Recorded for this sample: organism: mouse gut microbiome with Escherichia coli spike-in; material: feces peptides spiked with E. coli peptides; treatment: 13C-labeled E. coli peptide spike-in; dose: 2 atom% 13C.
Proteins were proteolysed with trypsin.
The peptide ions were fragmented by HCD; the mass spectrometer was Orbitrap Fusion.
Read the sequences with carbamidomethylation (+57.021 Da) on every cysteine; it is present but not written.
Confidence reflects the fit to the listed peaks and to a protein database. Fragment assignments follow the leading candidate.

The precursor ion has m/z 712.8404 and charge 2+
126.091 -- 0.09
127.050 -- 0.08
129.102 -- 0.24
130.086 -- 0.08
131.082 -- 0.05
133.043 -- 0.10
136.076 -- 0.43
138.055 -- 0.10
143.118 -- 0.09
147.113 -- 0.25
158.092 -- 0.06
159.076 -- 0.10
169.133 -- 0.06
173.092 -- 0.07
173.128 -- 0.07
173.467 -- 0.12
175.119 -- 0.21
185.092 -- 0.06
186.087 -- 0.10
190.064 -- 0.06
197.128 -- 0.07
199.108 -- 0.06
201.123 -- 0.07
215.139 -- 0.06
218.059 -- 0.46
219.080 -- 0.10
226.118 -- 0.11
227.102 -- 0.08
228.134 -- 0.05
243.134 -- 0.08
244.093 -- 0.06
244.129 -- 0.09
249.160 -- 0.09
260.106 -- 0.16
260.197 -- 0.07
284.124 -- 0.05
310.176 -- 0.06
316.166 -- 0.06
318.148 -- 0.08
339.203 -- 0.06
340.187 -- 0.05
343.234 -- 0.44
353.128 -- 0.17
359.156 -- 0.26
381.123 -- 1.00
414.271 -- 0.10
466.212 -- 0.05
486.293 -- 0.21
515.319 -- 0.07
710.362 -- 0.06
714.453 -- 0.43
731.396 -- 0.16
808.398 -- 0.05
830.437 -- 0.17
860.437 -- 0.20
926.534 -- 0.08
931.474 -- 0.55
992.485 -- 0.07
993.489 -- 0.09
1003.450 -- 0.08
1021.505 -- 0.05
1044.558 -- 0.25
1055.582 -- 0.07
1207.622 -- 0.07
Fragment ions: 381.123 b3 | 931.474 y9 | 218.059 b2 | 343.234 y3 | 136.076 Imm-Y | 1044.558 y10 | 147.113 y1 | 129.102 y1-H2O | 860.437 y8 | 353.128 a3 | 731.396 y7 | 414.271 y4 | 133.043 a1 | 130.086 y1-NH3 | 1207.622 y11 | 515.319 y5 | 197.128 int(PV) | 173.092 int(TA) | 169.133 int(PV-CO) | 190.064 a2
Plausible peptides:
#1 CGYIAESETAPVK (99%)
PTMs: only the fixed ones
Formula: C61H97N15O22S
Calculated monoisotopic mass: 1423.6653 Da
Error: +0.6 ppm
Backbone bonds with an ion: 9 of 12
Residues whose order the peaks leave open: C1-G2, S7-E8, P11-V12